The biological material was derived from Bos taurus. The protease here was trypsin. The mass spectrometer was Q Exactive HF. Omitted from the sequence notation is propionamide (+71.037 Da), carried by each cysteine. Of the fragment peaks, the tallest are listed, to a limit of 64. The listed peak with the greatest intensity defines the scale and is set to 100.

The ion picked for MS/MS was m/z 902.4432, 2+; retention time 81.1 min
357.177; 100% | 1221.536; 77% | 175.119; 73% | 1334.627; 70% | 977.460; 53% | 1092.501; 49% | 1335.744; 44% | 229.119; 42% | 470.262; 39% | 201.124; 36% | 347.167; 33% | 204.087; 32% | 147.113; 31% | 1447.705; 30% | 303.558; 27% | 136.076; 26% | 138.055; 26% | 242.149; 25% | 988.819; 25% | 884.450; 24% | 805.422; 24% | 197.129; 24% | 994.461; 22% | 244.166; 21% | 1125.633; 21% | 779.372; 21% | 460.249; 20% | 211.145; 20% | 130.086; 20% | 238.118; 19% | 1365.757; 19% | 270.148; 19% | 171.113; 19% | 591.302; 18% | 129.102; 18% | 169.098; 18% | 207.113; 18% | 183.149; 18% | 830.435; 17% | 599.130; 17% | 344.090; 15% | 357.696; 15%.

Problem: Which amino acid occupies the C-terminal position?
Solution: R (arginine).

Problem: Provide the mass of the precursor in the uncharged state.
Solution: 1802.872 Da, i.e. (m/z − 1.00728) × 2.

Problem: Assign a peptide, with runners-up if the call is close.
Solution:
#1 DLQLLEDGDLTMIGDR (prob. 99%)

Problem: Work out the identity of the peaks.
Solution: internal-IG 171.113, y1 175.119, a2 201.124, b2 229.119, internal-LQ 242.149, y3 347.167, b3 357.177, y4 460.249, b4 470.262, y5 591.302, y14-H2O++ 779.372, y7 805.422, b8 884.450, y9 977.460, y10 1092.501, y11 1221.536, y12 1334.627, y13 1447.705

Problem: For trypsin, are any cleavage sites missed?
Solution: No site was missed.

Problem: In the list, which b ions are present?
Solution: b2, b3, b4 and b8.

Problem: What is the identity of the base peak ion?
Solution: m/z 357.177 is identified as b3, representing the first 3 residues (DLQ), charge 1+.